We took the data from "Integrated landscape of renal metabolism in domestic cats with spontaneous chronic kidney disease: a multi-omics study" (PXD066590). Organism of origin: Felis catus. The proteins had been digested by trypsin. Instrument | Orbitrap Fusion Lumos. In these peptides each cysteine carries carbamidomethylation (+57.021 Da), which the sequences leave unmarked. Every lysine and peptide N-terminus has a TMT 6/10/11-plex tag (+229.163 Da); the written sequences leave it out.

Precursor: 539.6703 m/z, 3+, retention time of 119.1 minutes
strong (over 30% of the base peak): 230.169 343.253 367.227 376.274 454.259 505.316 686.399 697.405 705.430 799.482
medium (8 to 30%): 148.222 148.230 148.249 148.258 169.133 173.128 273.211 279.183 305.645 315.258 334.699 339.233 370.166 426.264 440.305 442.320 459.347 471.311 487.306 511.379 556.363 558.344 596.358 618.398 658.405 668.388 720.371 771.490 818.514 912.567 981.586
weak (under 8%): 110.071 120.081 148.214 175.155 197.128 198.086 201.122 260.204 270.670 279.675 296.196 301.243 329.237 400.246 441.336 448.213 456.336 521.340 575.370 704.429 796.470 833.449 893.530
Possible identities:
1) LQSQLLSLEK	0.70
2) LQSQLLSIEK	0.30
The sequence fits with Ile and with Leu.
Observed mass: 1615.989 Da
Matched peaks under the best match:
y1+: 376.274
y2+: 505.316
y3+: 618.398
y4+: 705.430
y5+: 818.514
b1+: 343.253
b2+: 471.311
b3+: 558.344
b4+: 686.399
b5+: 799.482
b6+: 912.567
y2-H2O+: 487.306
b4-H2O+: 668.388
b7-H2O+: 981.586
a1+: 315.258
a4+: 658.405
a5+: 771.490
int LS-CO: 173.128
int LS: 201.122
whole tag: 230.169